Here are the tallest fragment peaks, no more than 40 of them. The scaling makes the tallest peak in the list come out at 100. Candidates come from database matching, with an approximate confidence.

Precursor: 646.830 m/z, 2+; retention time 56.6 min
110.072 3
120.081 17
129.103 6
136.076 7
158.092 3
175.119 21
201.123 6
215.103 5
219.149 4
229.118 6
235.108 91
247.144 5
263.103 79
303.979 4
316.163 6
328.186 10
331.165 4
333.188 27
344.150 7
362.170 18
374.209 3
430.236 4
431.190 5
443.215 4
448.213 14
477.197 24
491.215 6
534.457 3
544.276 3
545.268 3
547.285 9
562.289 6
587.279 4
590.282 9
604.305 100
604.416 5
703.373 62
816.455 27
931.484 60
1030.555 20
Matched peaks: 175.12 [y1], 816.46 [y7], 477.20 [b4], 590.28 [b5], 703.37 [b6], 158.09 [y1-NH3], 362.17 [a3], 562.29 [a5]
Sequence: LEM[+15.9949]SILSQEAR (fairly confident, 90%)
Modified residues: oxidation on M3
Molecular formula: C53H93N15O20S
Calculated monoisotopic mass: 1291.6442 Da
Matched intensity: 24%
Cleavages seen: 4 of 10
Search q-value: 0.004
Observed mass: 1291.645 Da
Order not shown by the fragments: L1-S4, S7-A10

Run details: Proteins were subjected to digestion with trypsin. Acquisition: HCD on Q Exactive.